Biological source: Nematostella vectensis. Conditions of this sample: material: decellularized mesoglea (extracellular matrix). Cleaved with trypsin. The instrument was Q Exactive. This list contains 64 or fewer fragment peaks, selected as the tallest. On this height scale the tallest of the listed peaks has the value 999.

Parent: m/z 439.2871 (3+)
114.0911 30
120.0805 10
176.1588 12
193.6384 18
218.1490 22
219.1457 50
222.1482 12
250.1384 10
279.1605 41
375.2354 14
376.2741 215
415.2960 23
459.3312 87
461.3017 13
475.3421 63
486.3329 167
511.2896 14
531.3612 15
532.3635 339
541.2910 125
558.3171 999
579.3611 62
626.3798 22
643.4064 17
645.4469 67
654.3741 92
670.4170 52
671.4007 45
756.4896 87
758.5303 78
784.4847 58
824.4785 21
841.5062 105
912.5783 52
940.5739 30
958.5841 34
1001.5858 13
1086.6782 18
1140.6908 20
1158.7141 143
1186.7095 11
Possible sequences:
1. (+229.16)-RGDIIGVK(+229.16) [near certain]
Modifications: a TMT 6/10/11-plex tag on the N-terminus and a TMT 6/10/11-plex tag on K8; Elemental formula: C53[13C]8H108N14[15N]2O15; Theoretical neutral mass: 1314.8389 Da; Precursor error: +0.4 ppm; Bond coverage: 7 of 7; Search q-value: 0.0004; From protein: Lysine--tRNA ligase (NEMVEDRAFT_v1g228574, A7RR97); Location: 150-157; Order not shown by the fragments: none
Peak annotations: 193.6384 is b1^2 | 222.1482 is b2^2 | 376.2741 is y1 | 415.2960 is a2 | 475.3421 is y2 | 532.3635 is y3 | 541.2910 is b3-NH3 | 558.3171 is b3 | 643.4064 is a4 | 645.4469 is y4 | 654.3741 is b4-NH3 | 671.4007 is b4 | 756.4896 is a5 | 758.5303 is y5 | 784.4847 is b5 | 824.4785 is b6-NH3 | 841.5062 is b6 | 912.5783 is a7 | 940.5739 is b7